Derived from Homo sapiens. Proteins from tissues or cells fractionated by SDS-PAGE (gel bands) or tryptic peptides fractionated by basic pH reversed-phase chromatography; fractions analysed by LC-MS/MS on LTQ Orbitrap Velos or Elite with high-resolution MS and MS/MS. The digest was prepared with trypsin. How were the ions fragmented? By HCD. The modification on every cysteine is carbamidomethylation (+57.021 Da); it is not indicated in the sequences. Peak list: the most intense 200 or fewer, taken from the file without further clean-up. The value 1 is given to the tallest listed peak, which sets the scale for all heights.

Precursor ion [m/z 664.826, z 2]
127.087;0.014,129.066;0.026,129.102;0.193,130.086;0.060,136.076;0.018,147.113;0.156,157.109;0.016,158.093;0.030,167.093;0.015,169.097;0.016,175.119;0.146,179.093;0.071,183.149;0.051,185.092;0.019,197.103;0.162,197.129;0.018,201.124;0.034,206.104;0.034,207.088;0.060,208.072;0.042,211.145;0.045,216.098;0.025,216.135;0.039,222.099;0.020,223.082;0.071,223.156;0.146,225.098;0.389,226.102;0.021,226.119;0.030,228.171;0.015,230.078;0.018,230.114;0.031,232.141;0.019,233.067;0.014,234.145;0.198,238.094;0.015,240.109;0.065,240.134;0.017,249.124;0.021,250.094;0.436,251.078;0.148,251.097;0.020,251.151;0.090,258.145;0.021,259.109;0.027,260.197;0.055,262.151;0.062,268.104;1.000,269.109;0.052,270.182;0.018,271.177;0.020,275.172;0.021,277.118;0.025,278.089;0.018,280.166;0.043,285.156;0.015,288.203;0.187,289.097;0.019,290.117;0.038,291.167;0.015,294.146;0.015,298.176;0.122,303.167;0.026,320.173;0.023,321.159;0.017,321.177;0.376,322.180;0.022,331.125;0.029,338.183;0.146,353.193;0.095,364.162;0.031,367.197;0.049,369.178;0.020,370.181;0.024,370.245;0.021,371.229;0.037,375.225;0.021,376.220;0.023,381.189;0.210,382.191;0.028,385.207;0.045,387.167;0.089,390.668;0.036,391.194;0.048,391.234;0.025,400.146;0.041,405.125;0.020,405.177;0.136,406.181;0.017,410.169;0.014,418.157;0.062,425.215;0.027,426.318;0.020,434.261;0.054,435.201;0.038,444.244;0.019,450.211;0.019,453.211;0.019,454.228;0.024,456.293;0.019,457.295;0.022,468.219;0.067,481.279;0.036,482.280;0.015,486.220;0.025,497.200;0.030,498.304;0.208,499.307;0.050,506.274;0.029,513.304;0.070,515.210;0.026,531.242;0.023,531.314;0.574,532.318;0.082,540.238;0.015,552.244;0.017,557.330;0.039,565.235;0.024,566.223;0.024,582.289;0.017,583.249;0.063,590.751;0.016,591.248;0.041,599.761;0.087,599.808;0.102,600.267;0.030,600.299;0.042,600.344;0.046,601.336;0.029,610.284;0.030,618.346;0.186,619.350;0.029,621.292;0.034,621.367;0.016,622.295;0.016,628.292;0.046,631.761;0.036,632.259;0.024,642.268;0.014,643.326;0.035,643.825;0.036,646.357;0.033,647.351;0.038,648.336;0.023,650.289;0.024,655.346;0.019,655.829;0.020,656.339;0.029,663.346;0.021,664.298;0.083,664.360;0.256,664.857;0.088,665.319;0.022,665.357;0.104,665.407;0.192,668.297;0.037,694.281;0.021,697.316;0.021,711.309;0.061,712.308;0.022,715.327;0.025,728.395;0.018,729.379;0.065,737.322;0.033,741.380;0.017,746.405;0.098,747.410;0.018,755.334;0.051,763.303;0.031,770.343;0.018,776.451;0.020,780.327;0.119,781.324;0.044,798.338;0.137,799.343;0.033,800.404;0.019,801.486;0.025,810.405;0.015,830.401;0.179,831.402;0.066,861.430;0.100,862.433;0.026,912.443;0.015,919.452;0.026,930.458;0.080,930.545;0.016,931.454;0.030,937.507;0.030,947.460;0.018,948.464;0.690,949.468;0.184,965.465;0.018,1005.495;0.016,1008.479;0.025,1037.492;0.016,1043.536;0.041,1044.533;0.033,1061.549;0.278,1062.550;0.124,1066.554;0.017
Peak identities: 147.113 -> y1; 234.145 -> y2; 321.177 -> y3; 434.261 -> y4; 531.314 -> y5; 618.346 -> y6; 746.405 -> y7; 861.430 -> y8; 948.464 -> y9; 1061.549 -> y10; 599.808 -> y11++; 268.104 -> b2; 381.189 -> b3; 468.219 -> b4; 583.249 -> b5; 711.309 -> b6; 798.338 -> b7; 1008.479 -> b9; 129.102 -> y1-H2O; 130.086 -> y1-NH3; 216.135 -> y2-H2O; 303.167 -> y3-H2O; 513.304 -> y5-H2O; 728.395 -> y7-H2O; 729.379 -> y7-NH3; 930.458 -> y9-H2O; 1043.536 -> y10-H2O; 250.094 -> b2-H2O; 450.211 -> b4-H2O; 565.235 -> b5-H2O; 694.281 -> b6-NH3; 780.327 -> b7-H2O; 390.668 -> b7-H2O++; 240.109 -> a2; 353.193 -> a3; 770.343 -> a7; 183.149 -> internal-PL-CO; 185.092 -> internal-SP; 201.124 -> internal-IS; 211.145 -> internal-PL; 216.098 -> internal-QS; 223.156 -> internal-HI-CO; 251.151 -> internal-HI; 280.166 -> internal-SPL-H2O; 298.176 -> internal-SPL; 320.173 -> internal-HIS-H2O; 331.125 -> internal-SDQ; 338.183 -> internal-HIS; 385.207 -> internal-SPLS; 418.157 -> internal-SDQS; 453.211 -> internal-HISD; 251.097 -> b2-H2O isotope; 269.109 -> b2 isotope; 322.180 -> y3 isotope; 382.191 -> b3 isotope; 532.318 -> y5 isotope; 619.350 -> y6 isotope; 712.308 -> b6 isotope; 747.410 -> y7 isotope; 781.324 -> b7-H2O isotope; 799.343 -> b7 isotope; 862.433 -> y8 isotope; 931.454 -> y9-H2O isotope; 949.468 -> y9 isotope; 1044.533 -> y10-H2O isotope; 1062.550 -> y10 isotope
Putative peptide: (carb)-SHISDQSPLSSK
Match confidence: very high
Could also be: nothing close
Monoisotopic mass: 1327.6368 Da; Share of listed intensity explained: 57%; Protein: Lamina-associated polypeptide 2, isoform alpha (TMPO, P42166); Location: 345-356; Organism: Homo sapiens